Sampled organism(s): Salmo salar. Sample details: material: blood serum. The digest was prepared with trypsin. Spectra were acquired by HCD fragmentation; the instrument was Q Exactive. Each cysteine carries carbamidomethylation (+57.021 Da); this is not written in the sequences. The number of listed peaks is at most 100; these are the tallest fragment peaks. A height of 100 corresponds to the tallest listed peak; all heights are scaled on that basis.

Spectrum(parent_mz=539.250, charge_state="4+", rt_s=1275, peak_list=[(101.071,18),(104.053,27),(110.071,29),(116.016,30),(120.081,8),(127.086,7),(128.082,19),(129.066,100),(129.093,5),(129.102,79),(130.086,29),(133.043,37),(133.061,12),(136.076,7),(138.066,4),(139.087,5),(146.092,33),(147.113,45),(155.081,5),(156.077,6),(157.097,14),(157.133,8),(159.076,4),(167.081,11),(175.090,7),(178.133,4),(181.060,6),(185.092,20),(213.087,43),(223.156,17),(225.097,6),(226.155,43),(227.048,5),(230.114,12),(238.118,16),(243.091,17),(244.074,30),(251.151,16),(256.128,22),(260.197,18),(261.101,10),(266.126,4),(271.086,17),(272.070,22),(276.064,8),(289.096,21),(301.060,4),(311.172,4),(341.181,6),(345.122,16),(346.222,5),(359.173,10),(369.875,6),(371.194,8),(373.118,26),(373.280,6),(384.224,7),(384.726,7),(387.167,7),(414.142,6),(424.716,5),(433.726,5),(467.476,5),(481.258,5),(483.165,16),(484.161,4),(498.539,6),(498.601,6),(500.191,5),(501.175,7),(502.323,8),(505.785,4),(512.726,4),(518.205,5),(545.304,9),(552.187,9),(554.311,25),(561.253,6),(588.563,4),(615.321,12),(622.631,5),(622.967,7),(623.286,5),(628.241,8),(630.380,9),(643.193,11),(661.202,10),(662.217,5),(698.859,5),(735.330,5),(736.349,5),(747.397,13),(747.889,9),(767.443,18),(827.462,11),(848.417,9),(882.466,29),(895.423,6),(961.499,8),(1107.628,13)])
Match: QCPDCPSAMPKDHQEILK (prob. 99%)
Modifications: only the fixed ones
Molecular formula: C89H144N26O30S3
Calculated mass: 2152.9704 Da
Intensity explained: 50%
Bonds covered: 13 of 17
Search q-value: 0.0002
Protein match: Fetuin B (fetub, A0A1S3KK24)
Position in protein: 144-161
Organism: Salmo salar
Observed mass: 2152.971 Da
Order not shown by the fragments: Q1-C2, P3-D4, S7-M9
Explained peaks: 101.07 a1 | 104.05 Imm-M | 110.07 Imm-H | 129.10 y1-H2O | 130.09 y1-NH3 | 133.04 Imm-C(cam) | 147.11 y1 | 238.12 internal PSA-H2O | 256.13 internal PSA | 260.20 y2 | 261.10 a2 | 271.09 b2-H2O | 272.07 b2-NH3 | 289.10 b2 | 341.18 internal PKD | 345.12 internal CPS | 369.88 y9+++ | 371.19 internal QEI | 373.12 internal CPD | 373.28 y3 | 384.22 y6++ | 384.73 y6++ iso1 | 387.17 internal PSAM | 483.17 b4-H2O | 498.60 y13+++ | 501.18 b4 | 502.32 y4 | 505.79 y8++ | 545.30 y9-H2O++ | 554.31 y9++ | 622.63 y16+++ | 622.97 y16+++ iso1 | 628.24 b11-NH3++ | 630.38 y5 | 643.19 b5-H2O | 661.20 b5 | 698.86 y12++ | 747.40 y13++ | 767.44 y6 | 882.47 y7 | 1107.63 y9